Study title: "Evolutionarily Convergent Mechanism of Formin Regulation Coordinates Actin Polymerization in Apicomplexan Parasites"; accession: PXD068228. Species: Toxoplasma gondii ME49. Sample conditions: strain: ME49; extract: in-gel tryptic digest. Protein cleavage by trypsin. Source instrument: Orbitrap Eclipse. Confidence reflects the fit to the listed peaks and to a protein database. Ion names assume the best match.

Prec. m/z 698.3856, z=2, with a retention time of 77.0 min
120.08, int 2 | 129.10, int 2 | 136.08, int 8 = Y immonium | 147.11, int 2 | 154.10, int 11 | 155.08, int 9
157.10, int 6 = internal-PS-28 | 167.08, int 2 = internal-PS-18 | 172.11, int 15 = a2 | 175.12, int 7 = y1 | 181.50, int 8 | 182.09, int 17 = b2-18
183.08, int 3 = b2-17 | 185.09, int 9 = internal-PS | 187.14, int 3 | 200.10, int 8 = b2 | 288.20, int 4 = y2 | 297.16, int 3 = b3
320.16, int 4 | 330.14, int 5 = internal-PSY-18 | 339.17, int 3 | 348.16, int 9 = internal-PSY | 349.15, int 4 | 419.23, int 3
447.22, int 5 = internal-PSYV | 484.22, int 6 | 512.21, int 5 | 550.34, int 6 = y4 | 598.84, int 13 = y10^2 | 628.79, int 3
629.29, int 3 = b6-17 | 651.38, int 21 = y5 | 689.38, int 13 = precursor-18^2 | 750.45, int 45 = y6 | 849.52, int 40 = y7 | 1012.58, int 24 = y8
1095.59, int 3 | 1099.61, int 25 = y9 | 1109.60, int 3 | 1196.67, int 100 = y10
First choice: QAPSYVVTYVLR (99%)
Modifications: none; Chemical formula: C65H102N16O18; Monoisotopic mass: 1394.7558 Da; Explained intensity: 85%; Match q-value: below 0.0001; Protein match: Uncharacterized protein (TGME49_239400, A0A125YXW8); Stretches of unproven order: Q1-A2, Y9-V10